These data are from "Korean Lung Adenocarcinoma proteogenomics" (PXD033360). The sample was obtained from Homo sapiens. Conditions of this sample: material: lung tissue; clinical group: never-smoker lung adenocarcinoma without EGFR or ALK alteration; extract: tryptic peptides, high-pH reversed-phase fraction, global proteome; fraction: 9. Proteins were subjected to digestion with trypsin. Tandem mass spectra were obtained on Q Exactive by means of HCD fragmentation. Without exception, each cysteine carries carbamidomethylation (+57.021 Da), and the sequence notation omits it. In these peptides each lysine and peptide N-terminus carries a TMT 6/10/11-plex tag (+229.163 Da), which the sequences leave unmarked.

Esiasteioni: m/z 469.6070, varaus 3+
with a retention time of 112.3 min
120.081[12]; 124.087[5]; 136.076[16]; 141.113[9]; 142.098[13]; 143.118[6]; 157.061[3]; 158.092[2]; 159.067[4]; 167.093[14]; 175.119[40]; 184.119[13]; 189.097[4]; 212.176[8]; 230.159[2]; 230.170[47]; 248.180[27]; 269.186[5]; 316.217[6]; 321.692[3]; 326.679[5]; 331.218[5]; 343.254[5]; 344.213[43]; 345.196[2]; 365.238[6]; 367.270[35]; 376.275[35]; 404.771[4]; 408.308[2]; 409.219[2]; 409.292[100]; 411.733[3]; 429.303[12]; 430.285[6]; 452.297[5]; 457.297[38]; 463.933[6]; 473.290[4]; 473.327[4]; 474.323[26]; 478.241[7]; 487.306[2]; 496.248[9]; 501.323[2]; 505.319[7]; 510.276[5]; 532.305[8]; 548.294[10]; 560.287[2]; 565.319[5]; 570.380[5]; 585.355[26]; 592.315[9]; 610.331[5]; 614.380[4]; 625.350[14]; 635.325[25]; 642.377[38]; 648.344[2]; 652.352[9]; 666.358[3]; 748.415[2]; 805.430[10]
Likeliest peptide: NLQGISSFRR, almost certain, 99%
Chemical formula: C58[13C]4H104N19[15N]O17 | Theoretical neutral mass: 1405.7993 Da | Precursor mass error: -0.1 ppm | Intensity explained: 47% | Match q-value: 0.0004 | Protein match: Collagen alpha-2(VI) chain (COL6A2, P12110) | Location: 121-130 | Protein's organism: Homo sapiens | Order taken from the database: S7-F8
Ion assignments: imm F at 120.081; y1-NH3 at 158.092; y1 at 175.119; intact tag at 230.170; a1 at 316.217; y5 2+ at 326.679; y2 at 331.218; b1 at 344.213; y7 2+ at 411.733; a2 at 429.303; b2 at 457.297; prec-NH3 3+ at 463.933; int SSFR at 478.241; y9 2+ at 532.305; y4-NH3 at 548.294; y4 at 565.319; b3 at 585.355; a4 at 614.380; b4-NH3 at 625.350; y5-NH3 at 635.325; b4 at 642.377; y5 at 652.352; y6-NH3 at 748.415; y7-NH3 at 805.430